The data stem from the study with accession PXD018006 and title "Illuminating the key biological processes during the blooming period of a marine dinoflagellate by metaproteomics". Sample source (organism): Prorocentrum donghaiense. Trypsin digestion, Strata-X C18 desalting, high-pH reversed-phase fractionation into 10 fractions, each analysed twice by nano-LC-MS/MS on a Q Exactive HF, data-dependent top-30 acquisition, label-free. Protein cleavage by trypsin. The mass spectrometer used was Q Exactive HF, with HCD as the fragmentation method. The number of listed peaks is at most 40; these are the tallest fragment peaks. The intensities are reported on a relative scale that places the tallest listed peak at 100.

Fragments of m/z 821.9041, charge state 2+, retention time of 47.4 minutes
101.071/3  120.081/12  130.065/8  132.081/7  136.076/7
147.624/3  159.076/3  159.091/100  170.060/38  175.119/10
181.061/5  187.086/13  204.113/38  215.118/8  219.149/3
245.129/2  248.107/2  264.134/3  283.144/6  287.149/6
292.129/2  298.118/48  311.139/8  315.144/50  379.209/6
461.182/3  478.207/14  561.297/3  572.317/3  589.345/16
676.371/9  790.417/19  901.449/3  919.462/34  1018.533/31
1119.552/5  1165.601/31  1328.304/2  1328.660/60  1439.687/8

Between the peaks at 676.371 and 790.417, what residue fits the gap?
The step is 114.046; asparagine (N) has residue mass 114.043 and matches it.

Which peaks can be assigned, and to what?
immonium W (159.091); y11 (1328.660); b2 (315.144); b2-NH3 (298.118); y8 (919.462); y10 (1165.601); y9 (1018.533); y7 (790.417); y5 (589.345); b3 (478.207); immonium F (120.081); y1 (175.119); y6 (676.371); y12-NH3 (1439.687); int YF (311.139); immonium Y (136.076); y3 (379.209); a2 (287.149); int YF-CO (283.144); y8-H2O (901.449); immonium Q (101.071); int QY-CO (264.134); b3-NH3 (461.182); y5-NH3 (572.317); int QY (292.129)

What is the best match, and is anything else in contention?
WQYFVENSPLGFR
Assignment confidence: 99%

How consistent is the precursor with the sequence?
Error in ppm: -0.2 (calculated m/z 821.9043).

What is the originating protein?
Uncharacterized protein (PCOR1329_LOCUS29477, A0ABN9SG11, Prorocentrum cordatum), residues 410 to 422.